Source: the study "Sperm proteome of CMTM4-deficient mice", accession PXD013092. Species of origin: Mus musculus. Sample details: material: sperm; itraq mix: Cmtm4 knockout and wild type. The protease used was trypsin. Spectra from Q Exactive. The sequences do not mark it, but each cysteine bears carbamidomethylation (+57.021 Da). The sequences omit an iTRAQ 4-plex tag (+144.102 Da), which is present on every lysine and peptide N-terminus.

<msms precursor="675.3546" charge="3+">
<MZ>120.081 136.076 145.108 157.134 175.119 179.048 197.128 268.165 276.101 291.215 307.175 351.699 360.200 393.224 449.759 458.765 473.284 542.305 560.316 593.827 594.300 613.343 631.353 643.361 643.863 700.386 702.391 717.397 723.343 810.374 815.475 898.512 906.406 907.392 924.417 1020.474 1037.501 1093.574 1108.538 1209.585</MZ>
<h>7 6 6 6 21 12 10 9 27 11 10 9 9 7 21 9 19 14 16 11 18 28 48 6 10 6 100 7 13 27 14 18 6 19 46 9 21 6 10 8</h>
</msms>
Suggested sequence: SQLSAAITALNSESNFAR - secure
Modifications: only the fixed ones
Calculated mass: 2023.0456 Da
Explained intensity: 74%
Cleavages seen: 14 of 17
From protein: Citrate synthase, mitochondrial (Cs, Q9CZU6)
Organism: Mus musculus
Cleavage: one end was not made by the enzyme
Assigned peaks:
  120.081 imm(F)
  145.108 tag ion
  175.119 y1+
  360.200 b2+
  393.224 y3+
  473.284 b3+
  542.305 b4-H2O+
  560.316 b4+
  594.300 y5+
  613.343 b5-H2O+
  631.353 b5+
  702.391 b6+
  723.343 y6+
  810.374 y7+
  815.475 b7+
  898.512 b8-H2O+
  906.406 y8-H2O+
  907.392 y8-NH3+
  924.417 y8+
  1020.474 y9-NH3+
  1037.501 y9+
  1108.538 y10+
  1209.585 y11+